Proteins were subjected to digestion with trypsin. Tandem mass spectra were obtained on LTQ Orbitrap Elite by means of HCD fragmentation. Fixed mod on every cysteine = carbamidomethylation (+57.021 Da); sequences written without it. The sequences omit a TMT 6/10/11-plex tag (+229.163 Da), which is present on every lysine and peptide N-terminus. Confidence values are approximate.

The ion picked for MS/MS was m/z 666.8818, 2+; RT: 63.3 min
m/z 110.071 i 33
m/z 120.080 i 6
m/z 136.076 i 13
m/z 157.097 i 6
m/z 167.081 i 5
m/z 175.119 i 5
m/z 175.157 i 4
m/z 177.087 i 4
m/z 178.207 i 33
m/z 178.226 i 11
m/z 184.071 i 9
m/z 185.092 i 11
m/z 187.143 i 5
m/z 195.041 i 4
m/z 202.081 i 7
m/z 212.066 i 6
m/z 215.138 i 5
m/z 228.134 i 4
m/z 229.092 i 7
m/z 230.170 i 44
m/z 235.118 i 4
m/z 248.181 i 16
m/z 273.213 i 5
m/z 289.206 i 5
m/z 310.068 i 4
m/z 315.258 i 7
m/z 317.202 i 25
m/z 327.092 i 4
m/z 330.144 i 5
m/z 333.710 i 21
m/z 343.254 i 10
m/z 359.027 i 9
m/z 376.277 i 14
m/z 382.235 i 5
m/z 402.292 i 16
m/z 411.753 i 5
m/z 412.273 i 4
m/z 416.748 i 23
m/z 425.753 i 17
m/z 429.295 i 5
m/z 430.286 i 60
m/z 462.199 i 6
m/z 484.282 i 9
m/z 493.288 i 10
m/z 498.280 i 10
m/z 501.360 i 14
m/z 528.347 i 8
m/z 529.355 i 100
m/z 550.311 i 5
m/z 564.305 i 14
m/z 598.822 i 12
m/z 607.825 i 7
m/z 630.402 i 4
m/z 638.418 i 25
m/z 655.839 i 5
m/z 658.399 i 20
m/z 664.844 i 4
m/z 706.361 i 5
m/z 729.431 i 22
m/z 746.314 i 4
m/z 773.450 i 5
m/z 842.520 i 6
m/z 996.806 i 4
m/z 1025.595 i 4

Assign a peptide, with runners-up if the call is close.
1) LSVEALNSLTG	0.99

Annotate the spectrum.
529.355  b3
430.286  b2
230.170  tag ion
729.431  b5
658.399  b4
402.292  a2
501.360  a3
343.254  b1
315.258  a1
842.520  b6
177.087  y2
630.402  a4
412.273  b2-18

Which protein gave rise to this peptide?
Creatine kinase M-type (Ckm, P07310), residues 157 to 167.

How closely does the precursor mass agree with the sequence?
That is an error of -0.7 ppm, since the calculated m/z is 666.8822.

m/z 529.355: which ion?
The ion at m/z 529.355 is b3, corresponding to the first 3 residues (LSV), charge 1+.